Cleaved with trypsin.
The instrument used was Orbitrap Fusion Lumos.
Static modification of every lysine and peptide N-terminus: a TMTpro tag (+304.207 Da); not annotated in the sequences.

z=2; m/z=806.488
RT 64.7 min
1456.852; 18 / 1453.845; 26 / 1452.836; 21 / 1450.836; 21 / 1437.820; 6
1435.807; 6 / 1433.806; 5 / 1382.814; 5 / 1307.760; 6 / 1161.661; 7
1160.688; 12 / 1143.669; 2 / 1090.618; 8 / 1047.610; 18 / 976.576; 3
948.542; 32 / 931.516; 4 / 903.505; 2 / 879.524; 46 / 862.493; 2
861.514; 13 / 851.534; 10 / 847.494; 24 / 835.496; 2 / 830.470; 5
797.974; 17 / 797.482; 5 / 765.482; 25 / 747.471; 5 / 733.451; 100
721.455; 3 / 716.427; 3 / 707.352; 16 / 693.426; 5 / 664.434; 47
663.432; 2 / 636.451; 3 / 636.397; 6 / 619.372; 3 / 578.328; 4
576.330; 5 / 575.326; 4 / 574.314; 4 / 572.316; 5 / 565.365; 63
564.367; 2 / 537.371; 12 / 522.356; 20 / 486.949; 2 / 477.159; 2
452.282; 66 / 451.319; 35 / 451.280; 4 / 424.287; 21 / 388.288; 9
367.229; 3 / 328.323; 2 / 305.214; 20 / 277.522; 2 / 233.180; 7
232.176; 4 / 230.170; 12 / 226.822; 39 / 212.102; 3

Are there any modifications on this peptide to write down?
No, there is none to report.

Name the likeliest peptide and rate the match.
FIVTNPNAK - 99%

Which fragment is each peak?
- 451.32: y1+
- 522.36: y2+
- 636.40: y3+
- 733.45: y4+
- 367.23: y4++
- 847.49: y5+
- 948.54: y6+
- 1047.61: y7+
- 1160.69: y8+
- 452.28: b1+
- 565.37: b2+
- 664.43: b3+
- 765.48: b4+
- 879.52: b5+
- 976.58: b6+
- 1090.62: b7+
- 1161.66: b8+
- 619.37: y3-NH3+
- 716.43: y4-NH3+
- 830.47: y5-NH3+
- 931.52: y6-NH3+
- 747.47: b4-H2O+
- 861.51: b5-H2O+
- 862.49: b5-NH3+
- 424.29: a1+
- 537.37: a2+
- 851.53: a5+
- 797.48: p-H2O++
- 797.97: p-NH3++
- 212.10: internal NP
- 305.21: whole tag

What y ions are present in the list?
y1, y2, y3, y4, y5, y6, y7 and y8.